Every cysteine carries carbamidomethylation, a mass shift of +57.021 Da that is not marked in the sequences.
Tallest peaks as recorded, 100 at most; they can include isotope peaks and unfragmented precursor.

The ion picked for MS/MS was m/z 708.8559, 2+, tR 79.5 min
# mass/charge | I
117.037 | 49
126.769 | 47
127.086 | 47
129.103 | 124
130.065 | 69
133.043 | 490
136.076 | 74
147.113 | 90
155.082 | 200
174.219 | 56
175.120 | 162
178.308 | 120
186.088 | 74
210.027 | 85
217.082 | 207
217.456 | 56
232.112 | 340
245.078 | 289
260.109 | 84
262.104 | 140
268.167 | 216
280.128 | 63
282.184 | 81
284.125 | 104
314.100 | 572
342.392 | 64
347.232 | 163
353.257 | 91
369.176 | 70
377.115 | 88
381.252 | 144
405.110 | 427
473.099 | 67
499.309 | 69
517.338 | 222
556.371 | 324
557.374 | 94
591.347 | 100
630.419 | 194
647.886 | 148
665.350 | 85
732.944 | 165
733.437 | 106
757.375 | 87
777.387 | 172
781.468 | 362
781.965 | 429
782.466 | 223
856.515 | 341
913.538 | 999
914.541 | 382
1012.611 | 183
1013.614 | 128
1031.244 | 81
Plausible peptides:
* DECVGPELGLSLK, 99%
Mods: only the fixed ones | Molecular formula: C60H101N15O22S | Intensity explained: 45% | Bond coverage: 8 of 12 | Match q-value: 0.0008 | Neutral mass: 1415.697 Da | Order taken from the database: D1-E2, P6-E7, G9-L10, S11-L12
Peak annotations:
  147.113 y1
  347.232 y3
  517.338 y5
  630.419 y6
  856.515 y8
  913.538 y9
  1012.611 y10
  245.078 b2
  405.110 b3
  129.103 y1-18
  217.082 a2
  377.115 a3
  284.125 internal GPE
  133.043 immonium C(cam)
  914.541 y9 13C
  1013.614 y10 13C

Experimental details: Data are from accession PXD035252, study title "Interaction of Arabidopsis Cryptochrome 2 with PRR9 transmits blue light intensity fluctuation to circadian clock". Species of origin: Arabidopsis thaliana. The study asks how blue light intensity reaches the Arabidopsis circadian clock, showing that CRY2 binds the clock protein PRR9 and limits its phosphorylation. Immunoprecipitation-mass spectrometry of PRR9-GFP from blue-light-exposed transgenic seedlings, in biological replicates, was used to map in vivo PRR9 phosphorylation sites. Sample conditions: genotype: PRR9:PRR9-GFP transgenic; material: seedlings; treatment: blue light 40 µmol m-2 s-1; time: 5 h blue light from ZT0 (ZT5); medium: MS medium with 3% sucrose; extract: GFP-Trap immunoprecipitation of PRR9-GFP, on-bead trypsin digest. Cleavage enzyme: trypsin. The fragmentation method was HCD, and the measurements were made on Orbitrap Fusion Lumos.